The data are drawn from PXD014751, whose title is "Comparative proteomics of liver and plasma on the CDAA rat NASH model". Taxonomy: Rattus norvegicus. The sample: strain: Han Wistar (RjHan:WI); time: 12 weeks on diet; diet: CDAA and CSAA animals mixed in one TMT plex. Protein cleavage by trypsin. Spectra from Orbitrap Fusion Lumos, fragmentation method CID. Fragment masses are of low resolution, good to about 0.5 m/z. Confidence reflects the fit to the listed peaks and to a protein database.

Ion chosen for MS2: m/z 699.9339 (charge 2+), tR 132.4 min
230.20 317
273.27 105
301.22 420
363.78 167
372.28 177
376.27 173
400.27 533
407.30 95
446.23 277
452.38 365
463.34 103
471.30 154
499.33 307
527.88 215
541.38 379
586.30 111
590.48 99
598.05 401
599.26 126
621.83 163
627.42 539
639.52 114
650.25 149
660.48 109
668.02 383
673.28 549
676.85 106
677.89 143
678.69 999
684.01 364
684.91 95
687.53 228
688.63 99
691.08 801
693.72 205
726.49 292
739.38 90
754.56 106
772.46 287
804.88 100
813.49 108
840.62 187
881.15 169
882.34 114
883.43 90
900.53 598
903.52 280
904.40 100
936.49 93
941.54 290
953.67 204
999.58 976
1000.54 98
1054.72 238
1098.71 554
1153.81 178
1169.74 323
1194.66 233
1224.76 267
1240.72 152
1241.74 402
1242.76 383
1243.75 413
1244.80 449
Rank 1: [+229.1629]-AVVQVSQIVAR
Probability correct: 0.99
Molecular formula: C59[13C]4H112N17[15N]O17; Calculated mass: 1397.8557 Da; Precursor error: -1.8 ppm; Intensity explained: 44%; Bonds covered: 10 of 10; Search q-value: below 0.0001; Measured neutral mass: 1397.853 Da; Residues whose order the peaks leave open: none
Matched peaks: 273.27 (a1), 301.22 (b1), 372.28 (a2), 400.27 (b2), 471.30 (a3), 499.33 (b3), 586.30 (y5), 627.42 (b4), 673.28 (y6), 691.08 (p-H2O++), 726.49 (b5), 772.46 (y7), 813.49 (b6), 900.53 (y8), 941.54 (b7), 999.58 (y9), 1000.54 (y9 isotope), 1054.72 (b8), 1098.71 (y10), 1153.81 (b9), 1224.76 (b10)